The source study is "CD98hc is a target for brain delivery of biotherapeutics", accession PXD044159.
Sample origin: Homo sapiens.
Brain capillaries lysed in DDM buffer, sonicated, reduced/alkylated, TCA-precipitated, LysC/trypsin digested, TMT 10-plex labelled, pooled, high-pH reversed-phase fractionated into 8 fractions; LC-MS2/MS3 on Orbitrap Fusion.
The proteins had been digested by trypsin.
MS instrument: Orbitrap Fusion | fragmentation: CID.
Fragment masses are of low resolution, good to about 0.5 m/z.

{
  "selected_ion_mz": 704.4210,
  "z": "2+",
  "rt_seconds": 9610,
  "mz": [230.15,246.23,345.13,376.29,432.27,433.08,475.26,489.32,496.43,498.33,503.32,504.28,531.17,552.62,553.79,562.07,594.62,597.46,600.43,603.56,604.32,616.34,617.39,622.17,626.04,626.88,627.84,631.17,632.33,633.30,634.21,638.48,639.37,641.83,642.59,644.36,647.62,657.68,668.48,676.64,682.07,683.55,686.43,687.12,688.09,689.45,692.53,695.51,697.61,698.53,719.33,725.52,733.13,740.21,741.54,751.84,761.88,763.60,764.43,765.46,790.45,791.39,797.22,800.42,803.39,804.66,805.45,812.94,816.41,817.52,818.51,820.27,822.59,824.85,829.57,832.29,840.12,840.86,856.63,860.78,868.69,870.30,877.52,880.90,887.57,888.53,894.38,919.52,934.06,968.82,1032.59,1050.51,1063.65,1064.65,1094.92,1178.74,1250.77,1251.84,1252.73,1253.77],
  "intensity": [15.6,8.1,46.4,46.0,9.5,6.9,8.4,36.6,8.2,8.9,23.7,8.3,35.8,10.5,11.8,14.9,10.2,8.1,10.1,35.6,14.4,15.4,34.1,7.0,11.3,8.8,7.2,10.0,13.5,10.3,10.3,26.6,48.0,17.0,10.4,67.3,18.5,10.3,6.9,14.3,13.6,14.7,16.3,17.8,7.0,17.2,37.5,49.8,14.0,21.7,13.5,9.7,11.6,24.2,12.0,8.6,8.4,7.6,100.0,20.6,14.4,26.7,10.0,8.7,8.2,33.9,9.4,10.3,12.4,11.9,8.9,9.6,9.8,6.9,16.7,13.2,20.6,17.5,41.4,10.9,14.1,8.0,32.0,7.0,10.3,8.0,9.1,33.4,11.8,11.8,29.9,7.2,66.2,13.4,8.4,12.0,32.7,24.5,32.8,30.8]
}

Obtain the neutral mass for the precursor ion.
First m/z − 1.00728, then × 2: 1406.827 Da.

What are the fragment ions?
376.29: y1 +K[TMT6plex]
489.32: y2 +L
617.39: y3 +Q
764.43: y4 +F
877.52: y5 +I
1063.65: y6 +W
345.13: b1 +[TMT6plex]-D
531.17: b2 +W
644.36: b3 +I
791.39: b4 +F
919.52: b5 +Q
1032.59: b6 +L
503.32: a2
616.34: a3
695.51: precursor-H2O++
765.46: y4 M+1
1064.65: y6 M+1

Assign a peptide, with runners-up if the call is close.
[TMT6plex]-DWIFQLK[TMT6plex] (confidence 0.99)

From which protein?
Netrin receptor UNC5B (UNC5B, Q8IZJ1), residues 632 to 638.

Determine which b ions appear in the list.
b1, b2, b3, b4, b5 and b6.

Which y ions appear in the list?
y1, y2, y3, y4, y5 and y6.